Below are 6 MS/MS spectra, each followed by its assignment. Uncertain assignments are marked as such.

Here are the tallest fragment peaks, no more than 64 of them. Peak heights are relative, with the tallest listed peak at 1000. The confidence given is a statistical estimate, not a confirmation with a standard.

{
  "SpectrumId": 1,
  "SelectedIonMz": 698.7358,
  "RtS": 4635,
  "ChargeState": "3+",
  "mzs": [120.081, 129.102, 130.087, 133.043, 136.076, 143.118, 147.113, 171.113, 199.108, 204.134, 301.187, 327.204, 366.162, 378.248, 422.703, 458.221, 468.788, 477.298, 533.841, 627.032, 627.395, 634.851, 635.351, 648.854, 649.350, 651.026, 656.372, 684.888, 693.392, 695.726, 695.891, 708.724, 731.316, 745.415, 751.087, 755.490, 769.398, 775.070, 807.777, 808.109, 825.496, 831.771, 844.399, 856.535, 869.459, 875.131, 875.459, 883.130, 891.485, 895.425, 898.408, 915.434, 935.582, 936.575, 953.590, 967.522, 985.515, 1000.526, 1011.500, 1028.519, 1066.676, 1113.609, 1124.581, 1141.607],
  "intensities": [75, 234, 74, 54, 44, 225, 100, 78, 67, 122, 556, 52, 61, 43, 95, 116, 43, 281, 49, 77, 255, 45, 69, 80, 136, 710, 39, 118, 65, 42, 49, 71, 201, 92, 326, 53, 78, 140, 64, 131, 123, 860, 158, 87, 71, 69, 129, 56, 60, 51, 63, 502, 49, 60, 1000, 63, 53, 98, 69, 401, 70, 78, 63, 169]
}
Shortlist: {"(+43.01)-RIC(+57.02)EEIAIIPTKPLRNK": "very weak"}
Fragment matches: 129.102 [y1-H2O]; 130.087 [y1-NH3]; 133.043 [imm(C(cam))]; 147.113 [y1]; 171.113 [PT-CO internal]; 199.108 [PT internal]; 327.204 [PTK internal]; 366.162 [b5²⁺]; 378.248 [y6²⁺]; 422.703 [b6²⁺]; 458.221 [b7²⁺]; 468.788 [y8-NH3²⁺]; 477.298 [y8²⁺]; 533.841 [y9²⁺]; 627.395 [y5]; 731.316 [b5]; 755.490 [y6]; 844.399 [b6]; 856.535 [y7]; 898.408 [b7-NH3]; 915.434 [b7]; 935.582 [y8-H2O]; 953.590 [y8]; 1000.526 [a8]; 1011.500 [b8-NH3]; 1028.519 [b8]; 1066.676 [y9]; 1113.609 [a9]; 1124.581 [b9-NH3]; 1141.607 [b9]

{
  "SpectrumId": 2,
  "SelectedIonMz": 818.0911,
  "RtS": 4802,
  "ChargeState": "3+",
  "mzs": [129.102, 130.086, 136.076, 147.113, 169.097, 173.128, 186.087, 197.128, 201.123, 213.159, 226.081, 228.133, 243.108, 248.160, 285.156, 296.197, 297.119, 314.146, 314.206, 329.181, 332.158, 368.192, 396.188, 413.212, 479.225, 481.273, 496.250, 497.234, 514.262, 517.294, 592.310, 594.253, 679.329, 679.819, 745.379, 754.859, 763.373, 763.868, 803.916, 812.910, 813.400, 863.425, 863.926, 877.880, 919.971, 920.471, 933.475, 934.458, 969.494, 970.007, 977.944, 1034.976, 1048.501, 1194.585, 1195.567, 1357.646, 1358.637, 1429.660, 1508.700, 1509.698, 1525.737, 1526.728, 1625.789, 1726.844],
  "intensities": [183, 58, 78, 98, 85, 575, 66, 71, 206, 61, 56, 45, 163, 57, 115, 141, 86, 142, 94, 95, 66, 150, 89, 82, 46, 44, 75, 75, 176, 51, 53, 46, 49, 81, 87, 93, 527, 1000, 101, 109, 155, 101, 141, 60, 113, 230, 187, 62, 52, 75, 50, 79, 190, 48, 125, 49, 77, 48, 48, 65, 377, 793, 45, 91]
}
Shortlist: {"TVQNAVITVPAYFN(+0.98)DSQRQATK": "strong"}
Formula: C107H170N30O36
Calculated monoisotopic mass: 2451.2394 Da
Precursor error: +4.9 ppm
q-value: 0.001
Order not fixed by the main ion series: T1-V2, N4-A5, D15-A20
Fragment matches: 129.102 [y1-H2O]; 130.086 [y1-NH3]; 136.076 [imm(Y)]; 147.113 [y1]; 169.097 [PA internal]; 173.128 [a2]; 186.087 [NA internal]; 197.128 [VP internal]; 201.123 [b2]; 213.159 [VI internal]; 228.133 [VQ internal]; 243.108 [QN internal]; 248.160 [y2]; 285.156 [NAV internal]; 296.197 [VIT-H2O internal]; 314.146 [QNA internal]; 314.206 [VIT internal]; 329.181 [b3]; 332.158 [PAY internal]; 413.212 [VQNA internal]; 496.250 [b5-H2O]; 497.234 [b5-NH3]; 514.262 [b5]; 594.253 [PAYFN(+0.98) internal]; 679.819 [y11²⁺]; 754.859 [y13-H2O²⁺]; 763.868 [y13²⁺]; 813.400 [y14²⁺]; 863.926 [y15²⁺]; 920.471 [y16²⁺]; 933.475 [y8]; 970.007 [y17²⁺]; 1048.501 [y9]; 1195.567 [y10]; 1358.637 [y11]; 1429.660 [y12]; 1508.700 [y13-H2O]; 1509.698 [y13-NH3]; 1526.728 [y13]; 1625.789 [y14]; 1726.844 [y15]

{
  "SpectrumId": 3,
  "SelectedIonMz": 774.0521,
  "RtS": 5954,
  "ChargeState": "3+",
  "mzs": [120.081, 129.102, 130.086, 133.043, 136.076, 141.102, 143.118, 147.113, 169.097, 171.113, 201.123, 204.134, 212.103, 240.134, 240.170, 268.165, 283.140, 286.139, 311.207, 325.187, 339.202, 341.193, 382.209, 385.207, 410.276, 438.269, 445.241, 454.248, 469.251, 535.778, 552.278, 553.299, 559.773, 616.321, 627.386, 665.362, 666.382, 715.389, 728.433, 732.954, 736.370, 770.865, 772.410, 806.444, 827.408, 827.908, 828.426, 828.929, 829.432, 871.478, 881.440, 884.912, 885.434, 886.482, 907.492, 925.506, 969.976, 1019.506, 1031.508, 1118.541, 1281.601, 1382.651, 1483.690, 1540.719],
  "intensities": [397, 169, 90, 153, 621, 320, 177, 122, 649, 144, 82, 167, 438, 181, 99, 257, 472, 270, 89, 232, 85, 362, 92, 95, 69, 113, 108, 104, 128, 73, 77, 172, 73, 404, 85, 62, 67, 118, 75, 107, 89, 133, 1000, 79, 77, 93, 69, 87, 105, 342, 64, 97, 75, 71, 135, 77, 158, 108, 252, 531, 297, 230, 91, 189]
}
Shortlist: {"(+43.01)-APAVGIDLGTTYSC(+57.02)VGVFQHGK": "moderate"}
Fragment matches: 120.081 [imm(F)]; 129.102 [y1-H2O]; 130.086 [y1-NH3]; 133.043 [imm(C(cam))]; 136.076 [imm(Y)]; 141.102 [PA-CO internal]; 143.118 [AV-CO internal]; 147.113 [y1]; 169.097 [PA internal]; 171.113 [AV internal]; 204.134 [y2]; 212.103 [b2]; 268.165 [PAV internal]; 283.140 [b3]; 286.139 [GID internal]; 325.187 [PAVG internal]; 341.193 [y3]; 382.209 [b4]; 385.207 [VGID internal]; 438.269 [PAVGI internal]; 469.251 [y4]; 553.299 [PAVGID internal]; 559.773 [y10²⁺]; 616.321 [y5]; 715.389 [y6]; 770.865 [y14²⁺]; 772.410 [y7]; 827.408 [y15²⁺]; 827.908 [y15²⁺ isotope]; 871.478 [y8]; 884.912 [y16²⁺]; 969.976 [y18²⁺]; 1019.506 [y19²⁺]; 1031.508 [y9]; 1118.541 [y10]; 1281.601 [y11]; 1382.651 [y12]; 1483.690 [y13]; 1540.719 [y14]

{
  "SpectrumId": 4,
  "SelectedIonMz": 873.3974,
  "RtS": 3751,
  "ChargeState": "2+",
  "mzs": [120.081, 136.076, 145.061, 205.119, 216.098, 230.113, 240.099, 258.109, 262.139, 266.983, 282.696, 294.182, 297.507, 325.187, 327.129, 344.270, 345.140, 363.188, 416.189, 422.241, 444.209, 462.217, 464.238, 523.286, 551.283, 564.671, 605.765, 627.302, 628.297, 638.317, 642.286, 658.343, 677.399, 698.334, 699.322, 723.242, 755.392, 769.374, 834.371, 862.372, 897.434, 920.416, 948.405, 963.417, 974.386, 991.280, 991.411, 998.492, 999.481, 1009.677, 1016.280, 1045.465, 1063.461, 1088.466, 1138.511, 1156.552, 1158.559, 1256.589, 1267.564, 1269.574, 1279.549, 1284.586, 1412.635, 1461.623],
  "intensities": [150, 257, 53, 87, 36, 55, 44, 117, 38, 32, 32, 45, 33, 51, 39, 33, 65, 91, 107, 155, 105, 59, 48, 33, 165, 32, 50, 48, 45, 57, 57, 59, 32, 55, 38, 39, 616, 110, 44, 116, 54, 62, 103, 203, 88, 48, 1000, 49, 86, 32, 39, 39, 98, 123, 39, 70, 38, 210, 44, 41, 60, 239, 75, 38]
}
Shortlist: {"(+43.01)-SERPEGYEPPVQESV": "strong"}
Formula: C74H112N20O29
Calculated monoisotopic mass: 1744.7904 Da
Precursor error: -5.8 ppm
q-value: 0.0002
From protein: Small ribosomal subunit protein eS1 (LOC113498677, A0A7E5W2S7)
Order not fixed by the main ion series: S1-R3, P4-E5, G6-Y7, P10-V11, S14-V15
Fragment matches: 136.076 [imm(Y)]; 205.119 [y2]; 230.113 [QE-CO internal]; 240.099 [QE-H2O internal]; 258.109 [QE internal]; 294.182 [PPV internal]; 325.187 [PVQ internal]; 327.129 [QES-H2O internal]; 345.140 [QES internal]; 416.189 [b3]; 422.241 [PPVQ internal]; 444.209 [y4-H2O]; 462.217 [y4]; 551.283 [PPVQE internal]; 638.317 [PPVQES internal]; 642.286 [b5]; 658.343 [y6]; 755.392 [y7]; 834.371 [a7]; 862.372 [b7]; 963.417 [a8]; 974.386 [b8-NH3]; 991.411 [b8]; 1088.466 [b9]; 1256.589 [a11]; 1267.564 [b11-NH3]; 1284.586 [b11]; 1412.635 [b12]

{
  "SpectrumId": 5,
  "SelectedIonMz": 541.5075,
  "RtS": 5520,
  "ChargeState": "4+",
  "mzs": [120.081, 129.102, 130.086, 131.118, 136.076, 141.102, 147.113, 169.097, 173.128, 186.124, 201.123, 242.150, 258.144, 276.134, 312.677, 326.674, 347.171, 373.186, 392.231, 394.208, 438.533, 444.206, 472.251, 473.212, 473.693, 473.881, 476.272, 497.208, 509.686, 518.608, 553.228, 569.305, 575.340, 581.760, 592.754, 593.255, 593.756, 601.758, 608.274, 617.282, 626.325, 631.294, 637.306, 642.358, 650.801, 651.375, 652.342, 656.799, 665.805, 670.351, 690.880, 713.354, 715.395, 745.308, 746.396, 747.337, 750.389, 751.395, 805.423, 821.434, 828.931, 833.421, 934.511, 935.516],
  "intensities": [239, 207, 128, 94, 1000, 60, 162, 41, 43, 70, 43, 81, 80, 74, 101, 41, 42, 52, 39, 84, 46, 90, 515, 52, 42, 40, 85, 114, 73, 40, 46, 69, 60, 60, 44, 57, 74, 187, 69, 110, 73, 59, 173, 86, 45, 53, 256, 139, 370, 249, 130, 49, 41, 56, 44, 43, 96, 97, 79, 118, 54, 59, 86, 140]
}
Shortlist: {"VRTDPTYPAGFMDVVSIEK with a calcium ion in place of two protons (+37.947 Da); the site is not settled": "strong"}
From protein: 40S ribosomal protein S4 (LOC113495374, A0A7E5VNH5)
Fragment matches: 120.081 [b2-NH3²⁺]; 129.102 [y1-H2O]; 130.086 [y1-NH3]; 136.076 [imm(Y)]; 141.102 [PA-CO internal]; 147.113 [y1]; 169.097 [PA internal]; 173.128 [SI-CO internal]; 201.123 [SI internal]; 258.144 [y2-H2O]; 276.134 [AGF internal]; 326.674 [b6-H2O²⁺]; 373.186 [RTD internal]; 472.251 [b4]; 476.272 [y4]; 569.305 [b5]; 575.340 [y5]; 581.760 [y10²⁺]; 608.274 [y11-H2O²⁺]; 617.282 [y11²⁺]; 642.358 [a6]; 652.342 [b6-H2O]; 656.799 [y12-H2O²⁺]; 665.805 [y12²⁺]; 670.351 [b6]; 745.308 [b13²⁺]; 747.337 [y13²⁺]; 805.423 [a7]; 833.421 [b7]

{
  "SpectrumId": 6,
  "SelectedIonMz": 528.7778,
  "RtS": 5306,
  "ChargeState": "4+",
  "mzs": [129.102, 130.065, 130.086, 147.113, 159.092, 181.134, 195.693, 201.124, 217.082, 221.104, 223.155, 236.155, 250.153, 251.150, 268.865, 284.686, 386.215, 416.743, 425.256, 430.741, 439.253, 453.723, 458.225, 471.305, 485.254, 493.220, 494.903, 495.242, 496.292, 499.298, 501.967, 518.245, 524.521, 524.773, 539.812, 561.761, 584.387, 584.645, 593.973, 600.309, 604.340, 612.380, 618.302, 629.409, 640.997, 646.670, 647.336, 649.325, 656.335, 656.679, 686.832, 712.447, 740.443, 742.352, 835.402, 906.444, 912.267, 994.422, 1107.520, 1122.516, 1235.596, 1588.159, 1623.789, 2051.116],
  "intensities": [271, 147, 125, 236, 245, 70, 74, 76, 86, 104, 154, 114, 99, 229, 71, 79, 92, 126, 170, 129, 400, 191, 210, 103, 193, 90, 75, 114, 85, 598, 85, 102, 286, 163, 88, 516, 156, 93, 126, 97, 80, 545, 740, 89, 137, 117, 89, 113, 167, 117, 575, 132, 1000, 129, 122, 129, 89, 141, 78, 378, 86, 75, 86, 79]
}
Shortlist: {"(+57.02)-ARTILQHLSEAWRC(+57.02)WK": "moderate"}
Fragment matches: 129.102 [y1-H2O]; 130.086 [y1-NH3]; 147.113 [y1]; 159.092 [imm(W)]; 201.124 [LS internal]; 217.082 [SE internal]; 223.155 [HL-CO internal]; 250.153 [b4²⁺]; 251.150 [HL internal]; 386.215 [b3]; 430.741 [b7-NH3²⁺]; 439.253 [b7²⁺]; 453.723 [y6²⁺]; 458.225 [y10³⁺]; 471.305 [a4]; 493.220 [y3]; 499.298 [b4]; 518.245 [y7²⁺]; 524.521 [prec-NH3⁴⁺]; 524.773 [prec-NH3⁴⁺ isotope]; 561.761 [y8²⁺]; 584.387 [a5]; 593.973 [b14³⁺]; 612.380 [b5]; 618.302 [y9²⁺]; 649.325 [y4]; 686.832 [y10²⁺]; 712.447 [a6]; 740.443 [b6]; 742.352 [y11-NH3²⁺]; 835.402 [y5]; 906.444 [y6]; 1122.516 [y8]; 1235.596 [y9]

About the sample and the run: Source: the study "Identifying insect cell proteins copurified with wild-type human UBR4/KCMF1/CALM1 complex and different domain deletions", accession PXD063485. Derived from Trichoplusia ni. Experimental condition: strain: High Five cells; material: purified recombinant human UBR4/KCMF1/CALM1 complex with copurified insect proteins; extract: HisTrap affinity and size-exclusion purification. Proteins were cut into peptides with trypsin. Instrument: Orbitrap Exploris 480, HCD.